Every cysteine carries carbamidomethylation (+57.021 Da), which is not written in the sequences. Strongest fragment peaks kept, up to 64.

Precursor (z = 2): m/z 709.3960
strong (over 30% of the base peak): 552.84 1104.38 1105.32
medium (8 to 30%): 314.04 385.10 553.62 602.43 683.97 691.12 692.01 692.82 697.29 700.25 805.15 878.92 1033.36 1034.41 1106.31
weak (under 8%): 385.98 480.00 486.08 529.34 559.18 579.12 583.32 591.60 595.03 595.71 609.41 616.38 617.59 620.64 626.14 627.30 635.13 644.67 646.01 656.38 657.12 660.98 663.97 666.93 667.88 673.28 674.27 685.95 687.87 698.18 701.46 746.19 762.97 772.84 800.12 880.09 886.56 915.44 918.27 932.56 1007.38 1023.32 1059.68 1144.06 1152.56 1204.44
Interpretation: DVVPFNFLTPLR
How sure: near certain, 99%
Also possible: none close
Theoretical neutral mass: 1416.7765 Da
Error: +0.6 ppm
Bond coverage: 6 of 11
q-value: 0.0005
From protein: 2-hydroxyacyl-CoA lyase (KP509_25G075700, A0A8T2RUJ0)
Position in protein: 370-381
Taxon: Ceratopteris richardii
Assignments: 552.84 = y9++ | 1104.38 = y9 | 1105.32 = y9 isotope | 602.43 = y10++ | 385.10 = y3 | 1033.36 = b9 | 700.25 = p-H2O++ | 314.04 = b3 | 1034.41 = b9 isotope | 915.44 = b8-NH3 | 932.56 = b8 | 486.08 = y4 | 385.98 = y3 isotope | 1007.38 = y8 | 746.19 = y6

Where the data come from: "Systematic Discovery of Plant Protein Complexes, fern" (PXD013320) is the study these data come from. The sample was taken from Ceratopteris richardii. The sample: run type: fraction series; material: frond extract; extract: native extract, size exclusion chromatography. Digestion protease: trypsin. The experiment used Orbitrap Fusion as its mass spectrometer. Fragment tolerance: 0.5 m/z.